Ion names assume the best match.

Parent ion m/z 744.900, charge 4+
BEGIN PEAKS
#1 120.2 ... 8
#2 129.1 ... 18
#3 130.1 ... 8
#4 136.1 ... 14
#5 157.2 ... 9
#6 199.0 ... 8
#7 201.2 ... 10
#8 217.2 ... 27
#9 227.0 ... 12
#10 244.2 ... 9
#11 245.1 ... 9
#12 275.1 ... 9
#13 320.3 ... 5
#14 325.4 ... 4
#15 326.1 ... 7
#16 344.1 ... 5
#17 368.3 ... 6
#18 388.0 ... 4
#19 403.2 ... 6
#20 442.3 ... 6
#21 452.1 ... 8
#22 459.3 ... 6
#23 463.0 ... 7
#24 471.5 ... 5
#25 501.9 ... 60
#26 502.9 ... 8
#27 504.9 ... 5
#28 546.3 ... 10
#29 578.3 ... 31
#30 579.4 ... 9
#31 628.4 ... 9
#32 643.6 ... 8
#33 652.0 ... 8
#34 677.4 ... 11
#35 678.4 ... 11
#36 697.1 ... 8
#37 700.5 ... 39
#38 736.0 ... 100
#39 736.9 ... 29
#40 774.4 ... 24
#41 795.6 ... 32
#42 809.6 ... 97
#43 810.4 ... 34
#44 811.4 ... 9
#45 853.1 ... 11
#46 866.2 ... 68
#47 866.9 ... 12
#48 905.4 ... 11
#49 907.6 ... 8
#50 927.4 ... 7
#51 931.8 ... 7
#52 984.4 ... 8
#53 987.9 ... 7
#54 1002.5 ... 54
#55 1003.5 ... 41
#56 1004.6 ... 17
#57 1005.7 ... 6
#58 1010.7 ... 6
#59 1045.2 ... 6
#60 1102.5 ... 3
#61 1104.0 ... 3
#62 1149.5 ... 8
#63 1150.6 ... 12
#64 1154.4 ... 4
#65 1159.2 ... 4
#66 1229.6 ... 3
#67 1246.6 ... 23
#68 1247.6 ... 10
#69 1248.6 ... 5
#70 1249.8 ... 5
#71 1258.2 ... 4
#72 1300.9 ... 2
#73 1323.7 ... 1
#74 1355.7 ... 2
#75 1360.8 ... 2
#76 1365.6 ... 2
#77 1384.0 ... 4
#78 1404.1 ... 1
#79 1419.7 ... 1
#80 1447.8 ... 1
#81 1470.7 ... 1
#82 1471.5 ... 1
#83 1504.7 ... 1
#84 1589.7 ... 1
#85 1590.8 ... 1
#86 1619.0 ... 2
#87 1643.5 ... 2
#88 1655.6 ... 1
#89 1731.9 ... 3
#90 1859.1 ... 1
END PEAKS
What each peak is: y2 at 275.1, y4 at 459.3, y5 at 546.3, y6 at 677.4, y8 at 905.4, y9 at 1002.5, y9²⁺ at 501.9, y10 at 1149.5, y11 at 1246.6, y19²⁺ at 1102.5, b5 at 578.3, b7 at 774.4, b9²⁺ at 504.9, b12²⁺ at 700.5, b13 at 1470.7, b13²⁺ at 736.0, b14²⁺ at 809.6, b15²⁺ at 866.2, b17²⁺ at 987.9, b20²⁺ at 1150.6, y4-NH3 at 442.3, y11-NH3 at 1229.6, a1 or y1-H2O at 129.1, b5+i at 579.4, y9+i at 1003.5, y11+i at 1247.6, b13+i at 1471.5
Suggested sequence: RPIPNPVPHFEDAFLPFPEVMSALKK (0.99)
PTMs: none
Calculated monoisotopic mass: 2975.5732 Da
Bonds covered: 14 of 25
Protein match: RNA helicase (ddx43.L, A0A8J1KNZ3)
Residues: 250-275
Observed mass: 2975.571 Da
Order taken from the database: R1-N5, P6-V7, P8-H9, F10-D12, E19-V20, A23-L24

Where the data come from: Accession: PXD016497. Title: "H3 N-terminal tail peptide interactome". Sampled organism(s): Xenopus laevis. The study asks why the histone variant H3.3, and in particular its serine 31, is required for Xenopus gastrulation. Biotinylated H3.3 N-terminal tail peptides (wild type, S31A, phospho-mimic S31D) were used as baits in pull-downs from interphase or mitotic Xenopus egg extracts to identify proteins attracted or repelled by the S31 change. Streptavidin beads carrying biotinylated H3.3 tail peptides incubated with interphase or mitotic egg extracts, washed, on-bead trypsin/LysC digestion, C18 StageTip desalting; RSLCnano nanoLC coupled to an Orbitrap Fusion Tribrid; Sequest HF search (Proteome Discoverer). Conditions of this sample: material: egg extract; extract: biotinylated H3.3 N-terminal tail peptide pull-down, streptavidin beads. Protein cleavage by trypsin. The method of fragmentation was HCD. Low-resolution MS/MS; allow 0.5 m/z on fragment masses.